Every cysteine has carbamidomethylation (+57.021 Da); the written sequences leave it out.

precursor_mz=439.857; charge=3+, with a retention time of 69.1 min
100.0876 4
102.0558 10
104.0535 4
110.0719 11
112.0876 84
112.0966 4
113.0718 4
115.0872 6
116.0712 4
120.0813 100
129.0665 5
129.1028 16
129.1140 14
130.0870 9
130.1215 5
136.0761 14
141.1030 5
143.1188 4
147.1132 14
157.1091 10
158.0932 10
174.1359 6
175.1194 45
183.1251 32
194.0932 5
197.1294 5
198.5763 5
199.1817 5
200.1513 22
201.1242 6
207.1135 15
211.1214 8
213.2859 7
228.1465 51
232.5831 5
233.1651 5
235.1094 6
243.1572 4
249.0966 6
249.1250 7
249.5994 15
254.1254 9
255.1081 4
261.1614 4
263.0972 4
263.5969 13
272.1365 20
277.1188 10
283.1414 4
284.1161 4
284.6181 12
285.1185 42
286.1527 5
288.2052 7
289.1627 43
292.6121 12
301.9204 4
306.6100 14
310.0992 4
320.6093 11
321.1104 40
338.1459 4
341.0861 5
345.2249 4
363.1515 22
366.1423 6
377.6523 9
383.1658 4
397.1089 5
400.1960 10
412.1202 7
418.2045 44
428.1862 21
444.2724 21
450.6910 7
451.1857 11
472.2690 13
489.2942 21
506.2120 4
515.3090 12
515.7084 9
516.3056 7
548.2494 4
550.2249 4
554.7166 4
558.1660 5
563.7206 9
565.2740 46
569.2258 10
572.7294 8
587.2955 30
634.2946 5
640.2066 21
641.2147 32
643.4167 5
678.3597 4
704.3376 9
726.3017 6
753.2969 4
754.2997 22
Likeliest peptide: RAPFDLFENR, carrying an iron(III) ion in place of three protons (+52.911 Da) at an undetermined site, probable, 90%
Neutral mass: 1316.549 Da
Fragment annotation: 120.0813 [immonium F], 112.0876 [immonium R-NH3], 228.1465 [b2], 565.2740 [y4], 175.1194 [y1], 418.2045 [y3], 289.1627 [y2], 200.1513 [a2], 640.2066 [b5], 444.2724 [a4], 272.1365 [y2-NH3], 129.1140 [a1], 472.2690 [b4], 320.6093 [b5^2], 158.0932 [y1-NH3], 157.1091 [y1-H2O], 102.0558 [immonium E], 400.1960 [y3-H2O], 563.7206 [b9-NH3^2], 211.1214 [b2-NH3], 678.3597 [y5], 283.1414 [y4^2], 753.2969 [b6], 548.2494 [y4-NH3]

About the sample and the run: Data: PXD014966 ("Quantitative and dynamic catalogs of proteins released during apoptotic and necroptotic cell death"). The sample analysed here came from Homo sapiens. Recorded for this sample: time: 7 h; method: label-free. Proteins were subjected to digestion with trypsin. Note that fragmentation was by HCD.